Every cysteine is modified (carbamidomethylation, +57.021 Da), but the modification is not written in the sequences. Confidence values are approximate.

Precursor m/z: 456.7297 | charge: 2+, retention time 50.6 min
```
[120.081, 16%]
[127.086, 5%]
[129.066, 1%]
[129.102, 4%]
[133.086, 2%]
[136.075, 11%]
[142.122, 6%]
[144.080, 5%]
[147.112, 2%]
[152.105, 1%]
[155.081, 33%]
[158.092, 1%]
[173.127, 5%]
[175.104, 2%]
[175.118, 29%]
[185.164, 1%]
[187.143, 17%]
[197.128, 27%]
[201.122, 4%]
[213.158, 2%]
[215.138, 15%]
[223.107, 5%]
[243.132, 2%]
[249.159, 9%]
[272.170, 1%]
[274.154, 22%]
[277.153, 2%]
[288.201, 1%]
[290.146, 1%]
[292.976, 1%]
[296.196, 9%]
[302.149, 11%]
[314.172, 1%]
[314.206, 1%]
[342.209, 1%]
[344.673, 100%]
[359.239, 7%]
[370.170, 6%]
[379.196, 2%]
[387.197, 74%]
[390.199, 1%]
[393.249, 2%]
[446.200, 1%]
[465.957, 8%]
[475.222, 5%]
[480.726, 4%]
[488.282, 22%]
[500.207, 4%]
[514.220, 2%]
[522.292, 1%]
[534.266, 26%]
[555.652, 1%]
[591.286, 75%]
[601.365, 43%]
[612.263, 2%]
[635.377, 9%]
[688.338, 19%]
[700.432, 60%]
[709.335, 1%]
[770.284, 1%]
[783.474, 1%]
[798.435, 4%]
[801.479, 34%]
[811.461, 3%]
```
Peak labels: 344.67 = y_6²⁺, 591.29 = y_5, 387.20 = y_3, 155.08 = int PG, 175.12 = y_1, 197.13 = a_2, 534.27 = y_4, 688.34 = y_6, 120.08 = immonium F, 302.15 = int PGF, 370.17 = y_3-NH3, 127.09 = int PG-CO, 379.20 = b_4, 158.09 = y_1-NH3, 290.15 = y_2
Interpretation: [Gln->pyro-Glu]-QIPGFPDR
Certainty: 99%
Formula: C42H61N11O12
Calculated monoisotopic mass: 911.4501 Da
Precursor mass error: -5.8 ppm
Share of listed intensity explained: 55%
Protein match: Rab-like protein 3 (RABL3, Q5HYI8)
Position in protein: 215-222
Observed mass: 911.445 Da
Order not fixed by the main ion series: Q1-I2

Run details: The sample analysed here came from Homo sapiens. The fragments were produced by HCD.